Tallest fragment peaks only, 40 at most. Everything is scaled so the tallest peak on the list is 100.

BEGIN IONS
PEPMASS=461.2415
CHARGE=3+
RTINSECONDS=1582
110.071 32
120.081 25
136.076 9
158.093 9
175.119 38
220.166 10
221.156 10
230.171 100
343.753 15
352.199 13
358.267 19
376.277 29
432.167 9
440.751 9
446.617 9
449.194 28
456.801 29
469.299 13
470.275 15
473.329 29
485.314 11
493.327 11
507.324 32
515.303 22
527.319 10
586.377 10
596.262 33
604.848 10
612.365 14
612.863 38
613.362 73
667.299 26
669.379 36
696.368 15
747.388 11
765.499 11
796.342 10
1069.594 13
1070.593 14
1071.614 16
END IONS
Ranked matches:
1) (tmt)-KVEEAFNC(cam)R - more likely than not, 75%
2) K(tmt)VEEAFNC(cam)R - less likely, 15%
Species: Homo sapiens
Annotated peaks for the leading candidate:
175.119	y1 +R
449.194	y3 +NC(cam)
596.262	y4 +F
667.299	y5 +A
796.342	y6 +E
358.267	b1 +(tmt)-K
586.377	b3 +VE
158.093	y1-NH3
432.167	y3-NH3
220.166	b2-H2O^2
120.081	imm. F
230.171	cleaved tag

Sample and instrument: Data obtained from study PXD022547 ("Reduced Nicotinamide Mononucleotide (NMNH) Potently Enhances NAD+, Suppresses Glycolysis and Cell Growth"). The sample material stems from Homo sapiens. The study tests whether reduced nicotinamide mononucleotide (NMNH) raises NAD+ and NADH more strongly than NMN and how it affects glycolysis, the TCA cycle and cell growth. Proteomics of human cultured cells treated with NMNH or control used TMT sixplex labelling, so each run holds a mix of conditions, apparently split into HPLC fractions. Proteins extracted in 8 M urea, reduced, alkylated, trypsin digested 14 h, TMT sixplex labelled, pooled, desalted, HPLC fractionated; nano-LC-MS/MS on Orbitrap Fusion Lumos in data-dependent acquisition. Sample details: material: cultured cells. The protein sample was treated with trypsin for digestion. Recorded with HCD fragmentation (instrument: Orbitrap Fusion Lumos).